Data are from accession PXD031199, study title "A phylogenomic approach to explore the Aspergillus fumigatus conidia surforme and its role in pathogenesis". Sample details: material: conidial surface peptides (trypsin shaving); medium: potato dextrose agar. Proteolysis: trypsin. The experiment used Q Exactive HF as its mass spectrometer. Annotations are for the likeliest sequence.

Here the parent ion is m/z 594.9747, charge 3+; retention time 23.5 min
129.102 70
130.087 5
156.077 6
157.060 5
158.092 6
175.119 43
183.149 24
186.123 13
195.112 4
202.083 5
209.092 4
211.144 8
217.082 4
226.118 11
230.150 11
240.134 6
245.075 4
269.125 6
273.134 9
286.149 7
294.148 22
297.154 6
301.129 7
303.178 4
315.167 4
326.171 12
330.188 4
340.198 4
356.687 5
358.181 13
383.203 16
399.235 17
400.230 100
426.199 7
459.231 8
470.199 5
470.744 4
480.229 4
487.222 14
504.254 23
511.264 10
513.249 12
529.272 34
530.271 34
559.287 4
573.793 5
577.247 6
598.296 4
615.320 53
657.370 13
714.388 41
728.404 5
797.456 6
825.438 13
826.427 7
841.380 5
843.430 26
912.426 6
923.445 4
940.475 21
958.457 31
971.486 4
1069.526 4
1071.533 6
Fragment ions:
| m/z | ion |
|---|---|
| 175.119 | y(1) |
| 303.178 | y(2) |
| 400.230 | y(3) |
| 529.272 | y(4) |
| 657.370 | y(5) |
| 714.388 | y(6) |
| 843.430 | y(7) |
| 958.457 | y(8) |
| 1071.533 | y(9) |
| 202.083 | b(2) |
| 358.181 | b(3) |
| 487.222 | b(4) |
| 615.320 | b(5) |
| 356.687 | b(6)^2+ |
| 940.475 | b(8) |
| 470.744 | b(8)^2+ |
| 1069.526 | b(9) |
| 158.092 | y(1)-NH3 |
| 286.149 | y(2)-NH3 |
| 383.203 | y(3)-NH3 |
| 511.264 | y(4)-H2O |
| 470.199 | b(4)-NH3 |
| 598.296 | b(5)-NH3 |
| 923.445 | b(8)-NH3 |
| 330.188 | a(3) |
| 459.231 | a(4) |
| 183.149 | int(PL-CO) |
| 186.123 | int(GK) |
| 211.144 | int(PL) |
| 217.082 | int(DE-CO) |
| 226.118 | int(PQ) |
| 245.075 | int(DE) |
| 297.154 | int(EGK-H2O) |
| 315.167 | int(EGK) |
| 326.171 | int(PLD) |
Leading candidate: SNREKPLDEGKEPQR
Chance of being right: 0.99
Modifications: none
Calculated monoisotopic mass: 1781.9020 Da
Intensity explained: 64%
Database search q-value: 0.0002
Neutral mass: 1781.902 Da